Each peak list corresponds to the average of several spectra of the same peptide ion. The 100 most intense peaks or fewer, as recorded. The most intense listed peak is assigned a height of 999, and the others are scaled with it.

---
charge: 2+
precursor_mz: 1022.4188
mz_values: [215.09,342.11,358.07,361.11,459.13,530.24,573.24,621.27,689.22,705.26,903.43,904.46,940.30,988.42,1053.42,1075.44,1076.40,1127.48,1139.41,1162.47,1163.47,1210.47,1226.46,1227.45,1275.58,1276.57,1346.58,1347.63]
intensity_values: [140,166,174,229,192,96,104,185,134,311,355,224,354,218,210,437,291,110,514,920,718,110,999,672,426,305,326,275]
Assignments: y3 = 361.11; y5 = 621.27; y10 = 1139.41; y11 = 1226.46; b6 = 705.26; y2-NH3 = 215.09; y11 isotope = 1227.45
Assignment: EEMDEALSSLNGM[Oxidation]EMEGR - 85%; EEMDEALSSLNGMEM[Oxidation]EGR - 5%
The site of the modification is ambiguous.
Modified residues: oxidation on M13; Formula: C79H130N22O35S3; Residues whose order the peaks leave open: E1-A6, S9-M13, E14-M15, E16-R18

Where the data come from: Sampled organism(s): Zea mays. Peptide fragmentation: HCD. Fragments were measured at unit resolution, so match them within 0.5 m/z.